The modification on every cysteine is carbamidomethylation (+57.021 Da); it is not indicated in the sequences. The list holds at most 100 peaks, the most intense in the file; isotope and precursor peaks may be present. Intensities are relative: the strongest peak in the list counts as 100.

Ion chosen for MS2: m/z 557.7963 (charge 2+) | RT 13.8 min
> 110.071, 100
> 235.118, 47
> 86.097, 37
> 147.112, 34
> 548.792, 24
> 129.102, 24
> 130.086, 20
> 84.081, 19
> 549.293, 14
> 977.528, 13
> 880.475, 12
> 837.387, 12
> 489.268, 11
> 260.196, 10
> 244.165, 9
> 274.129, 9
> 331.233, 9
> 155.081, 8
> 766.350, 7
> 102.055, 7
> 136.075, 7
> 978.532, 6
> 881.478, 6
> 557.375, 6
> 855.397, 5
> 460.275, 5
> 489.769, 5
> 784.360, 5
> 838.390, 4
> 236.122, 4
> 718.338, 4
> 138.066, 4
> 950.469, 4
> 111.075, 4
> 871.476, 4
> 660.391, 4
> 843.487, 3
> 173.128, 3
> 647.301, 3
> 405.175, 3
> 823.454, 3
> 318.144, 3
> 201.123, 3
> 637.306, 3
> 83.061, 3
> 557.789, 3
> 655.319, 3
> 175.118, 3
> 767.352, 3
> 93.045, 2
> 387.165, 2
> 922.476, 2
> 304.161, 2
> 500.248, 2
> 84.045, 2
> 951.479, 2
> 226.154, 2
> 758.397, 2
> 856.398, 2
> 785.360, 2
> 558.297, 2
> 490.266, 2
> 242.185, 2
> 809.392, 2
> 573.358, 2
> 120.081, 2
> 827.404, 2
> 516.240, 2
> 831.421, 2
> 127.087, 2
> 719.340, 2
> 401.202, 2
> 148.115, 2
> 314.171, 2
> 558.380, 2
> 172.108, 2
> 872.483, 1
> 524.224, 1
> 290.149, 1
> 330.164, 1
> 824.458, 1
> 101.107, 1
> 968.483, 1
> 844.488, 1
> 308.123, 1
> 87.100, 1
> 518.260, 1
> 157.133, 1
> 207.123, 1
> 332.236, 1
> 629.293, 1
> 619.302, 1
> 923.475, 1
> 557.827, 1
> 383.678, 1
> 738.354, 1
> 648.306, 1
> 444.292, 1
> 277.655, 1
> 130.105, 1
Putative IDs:
* HPGYSIEALK | 0.99
Chemical formula: C51H79N13O15; Mass error: -3.4 ppm; Bond coverage: 9 of 9; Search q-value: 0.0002; Protein: phosphoserine transaminase (Cthe_0295, A3DC54); Residues: 20-29; Species: Acetivibrio thermocellus; Order taken from the database: none
Fragment ions: 84.05 imm E-18, 84.08 imm K-17, 86.10 imm L/I, 87.10 imm L/I+i, 101.11 imm K, 102.06 imm E, 110.07 imm H, 111.08 imm H+i, 127.09 PG-28 internal, 129.10 y1-18, 130.09 y1-17, 130.11 y1-18+i, 136.08 imm Y, 147.11 y1, 148.12 y1+i, 155.08 PG internal, 173.13 SI-28 internal, 201.12 SI internal, 207.12 a2, 235.12 b2, 236.12 b2+i, 242.19 y2-18, 260.20 y2, 274.13 b3-18, 308.12 GYS internal, 314.17 IEA internal, 318.14 PGY internal, 330.16 SIE internal, 331.23 y3, 332.24 y3+i, 383.68 b7-18^2, 401.20 SIEA internal, 405.18 PGYS internal, 460.28 y4, 489.27 y9^2, 489.77 y9^2+i, 490.27 y9^2+2i, 518.26 PGYSI internal, 524.22 b5-18, 548.79 parent-18^2, 549.29 parent-18^2+i, 573.36 y5, 637.31 b6-18, 647.30 PGYSIE internal, 648.31 PGYSIE internal+i, 655.32 b6, 660.39 y6, 766.35 b7-18, 767.35 b7-18+i, 784.36 b7, 785.36 b7+i, 823.45 y7, 824.46 y7+i, 827.40 a8, 837.39 b8-18, 838.39 b8-18+i, 855.40 b8, 856.40 b8+i, 880.48 y8, 881.48 y8+i, 950.47 b9-18, 951.48 b9-18+i, 968.48 b9, 977.53 y9, 978.53 y9+i

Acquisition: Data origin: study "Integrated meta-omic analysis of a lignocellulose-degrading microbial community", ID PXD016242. Recorded for this sample: organism: SEM1b microbial consortium (Ruminiclostridium thermocellum, Coprothermobacter proteolyticus, Methanothermobacter thermautotrophicus and others); material: cells from culture; medium: spruce cellulose medium; time: 18 h. The digestion used trypsin. Mass spectrometer: Q Exactive. Fragmentation method: HCD.